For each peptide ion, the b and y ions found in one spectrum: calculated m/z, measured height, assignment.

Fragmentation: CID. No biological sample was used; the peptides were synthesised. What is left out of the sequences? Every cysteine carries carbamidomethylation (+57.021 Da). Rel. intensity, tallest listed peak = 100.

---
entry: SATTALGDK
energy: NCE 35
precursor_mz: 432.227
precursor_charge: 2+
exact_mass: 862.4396
ms2:
- mz: 147.113
  intensity: 3
  ann: "y1"
- mz: 159.076
  intensity: 24
  ann: "b2"
- mz: 260.124
  intensity: 10
  ann: "b3"
- mz: 262.140
  intensity: 4
  ann: "y2"
- mz: 319.161
  intensity: 17
  ann: "y3"
- mz: 353.193
  intensity: 27
  ann: "y7^2"
- mz: 361.172
  intensity: 3
  ann: "b4"
- mz: 388.711
  intensity: 2
  ann: "y8^2"
- mz: 503.282
  intensity: 15
  ann: "y5"
- mz: 545.293
  intensity: 7
  ann: "b6"
- mz: 602.314
  intensity: 3
  ann: "b7"
- mz: 604.330
  intensity: 26
  ann: "y6"
- mz: 705.378
  intensity: 100
  ann: "y7"
- mz: 717.341
  intensity: 4
  ann: "b8"
- mz: 776.415
  intensity: 1
  ann: "y8"

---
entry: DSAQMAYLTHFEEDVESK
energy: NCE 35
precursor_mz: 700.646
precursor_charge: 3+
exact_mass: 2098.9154
ms2:
- mz: 234.145
  intensity: 2
  ann: "y2"
- mz: 274.103
  intensity: 3
  ann: "b3"
- mz: 402.162
  intensity: 6
  ann: "b4"
- mz: 462.256
  intensity: 3
  ann: "y4"
- mz: 491.722
  intensity: 2
  ann: "y8^2"
- mz: 533.202
  intensity: 11
  ann: "b5"
- mz: 559.750
  intensity: 2
  ann: "b10^2"
- mz: 560.251
  intensity: 16
  ann: "y9^2"
- mz: 577.283
  intensity: 3
  ann: "y5"
- mz: 604.240
  intensity: 8
  ann: "b6"
- mz: 610.775
  intensity: 11
  ann: "y10^2"
- mz: 633.285
  intensity: 22
  ann: "b11^2"
- mz: 667.317
  intensity: 26
  ann: "y11^2"
- mz: 706.325
  intensity: 2
  ann: "y6"
- mz: 748.849
  intensity: 51
  ann: "y12^2"
- mz: 762.327
  intensity: 1
  ann: "b13^2"
- mz: 767.303
  intensity: 6
  ann: "b7"
- mz: 784.367
  intensity: 76
  ann: "y13^2"
- mz: 819.841
  intensity: 2
  ann: "b14^2"
- mz: 835.368
  intensity: 4
  ann: "y7"
- mz: 849.888
  intensity: 100
  ann: "y14^2"
- mz: 869.375
  intensity: 1
  ann: "b15^2"
- mz: 880.387
  intensity: 4
  ann: "b8"
- mz: 913.917
  intensity: 55
  ann: "y15^2"
- mz: 933.896
  intensity: 2
  ann: "b16^2"
- mz: 949.435
  intensity: 38
  ann: "y16^2"
- mz: 977.412
  intensity: 2
  ann: "b17^2"
- mz: 981.435
  intensity: 4
  ann: "b9"
- mz: 982.436
  intensity: 5
  ann: "y8"
- mz: 1118.494
  intensity: 1
  ann: "b10"

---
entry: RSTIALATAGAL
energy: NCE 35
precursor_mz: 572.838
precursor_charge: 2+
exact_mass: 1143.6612
ms2:
- mz: 203.139
  intensity: 2
  ann: "y2"
- mz: 260.160
  intensity: 4
  ann: "y3"
- mz: 331.198
  intensity: 5
  ann: "y4"
- mz: 407.743
  intensity: 3
  ann: "b8^2"
- mz: 432.245
  intensity: 14
  ann: "y5"
- mz: 443.261
  intensity: 7
  ann: "b9^2"
- mz: 458.272
  intensity: 8
  ann: "b4"
- mz: 471.772
  intensity: 87
  ann: "b10^2"
- mz: 503.282
  intensity: 13
  ann: "y6"
- mz: 507.291
  intensity: 100
  ann: "b11^2"
- mz: 529.309
  intensity: 6
  ann: "b5"
- mz: 616.366
  intensity: 4
  ann: "y7"
- mz: 642.393
  intensity: 20
  ann: "b6"
- mz: 687.404
  intensity: 4
  ann: "y8"
- mz: 713.430
  intensity: 23
  ann: "b7"
- mz: 814.478
  intensity: 11
  ann: "b8"
- mz: 885.515
  intensity: 13
  ann: "b9"
- mz: 901.535
  intensity: 2
  ann: "y10"
- mz: 942.537
  intensity: 12
  ann: "b10"
- mz: 1013.574
  intensity: 7
  ann: "b11"

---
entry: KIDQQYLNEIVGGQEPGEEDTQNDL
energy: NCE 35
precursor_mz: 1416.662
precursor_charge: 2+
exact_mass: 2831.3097
ms2:
- mz: 590.278
  intensity: 2
  ann: "y5"
- mz: 613.330
  intensity: 2
  ann: "b5"
- mz: 705.305
  intensity: 2
  ann: "y6"
- mz: 776.394
  intensity: 4
  ann: "b6"
- mz: 834.348
  intensity: 3
  ann: "y7"
- mz: 889.478
  intensity: 9
  ann: "b7"
- mz: 999.992
  intensity: 2
  ann: "b18^2"
- mz: 1003.521
  intensity: 6
  ann: "b8"
- mz: 1020.412
  intensity: 1
  ann: "y9"
- mz: 1117.464
  intensity: 100
  ann: "y10"
- mz: 1132.563
  intensity: 11
  ann: "b9"
- mz: 1236.580
  intensity: 3
  ann: "b22^2"
- mz: 1245.647
  intensity: 33
  ann: "b10"
- mz: 1246.507
  intensity: 40
  ann: "y11"
- mz: 1293.601
  intensity: 4
  ann: "b23^2"
- mz: 1344.716
  intensity: 84
  ann: "b11"
- mz: 1351.115
  intensity: 7
  ann: "b24^2"
- mz: 1374.566
  intensity: 4
  ann: "y12"
- mz: 1401.737
  intensity: 7
  ann: "b12"
- mz: 1431.587
  intensity: 4
  ann: "y13"
- mz: 1458.759
  intensity: 5
  ann: "b13"
- mz: 1488.609
  intensity: 56
  ann: "y14"
- mz: 1586.817
  intensity: 22
  ann: "b14"
- mz: 1587.677
  intensity: 41
  ann: "y15"
- mz: 1700.761
  intensity: 7
  ann: "y16"
- mz: 1715.860
  intensity: 62
  ann: "b15"
- mz: 1812.913
  intensity: 2
  ann: "b16"
- mz: 1829.804
  intensity: 3
  ann: "y17"
- mz: 1869.934
  intensity: 1
  ann: "b17"
- mz: 1943.846
  intensity: 5
  ann: "y18"
- mz: 1998.977
  intensity: 4
  ann: "b18"

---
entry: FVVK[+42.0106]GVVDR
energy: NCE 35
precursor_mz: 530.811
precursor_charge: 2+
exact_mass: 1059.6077
ms2:
- mz: 175.119
  intensity: 5
  ann: "y1"
- mz: 247.144
  intensity: 33
  ann: "b2"
- mz: 290.146
  intensity: 15
  ann: "y2"
- mz: 346.213
  intensity: 11
  ann: "b3"
- mz: 358.208
  intensity: 3
  ann: "y6^2"
- mz: 389.214
  intensity: 21
  ann: "y3"
- mz: 407.743
  intensity: 100
  ann: "y7^2"
- mz: 457.277
  intensity: 4
  ann: "y8^2"
- mz: 488.283
  intensity: 13
  ann: "y4"
- mz: 516.318
  intensity: 42
  ann: "b4"
- mz: 545.304
  intensity: 87
  ann: "y5"
- mz: 573.340
  intensity: 5
  ann: "b5"
- mz: 672.408
  intensity: 16
  ann: "b6"
- mz: 715.410
  intensity: 43
  ann: "y6"
- mz: 771.476
  intensity: 13
  ann: "b7"
- mz: 814.478
  intensity: 70
  ann: "y7"
- mz: 886.503
  intensity: 5
  ann: "b8"
- mz: 913.547
  intensity: 2
  ann: "y8"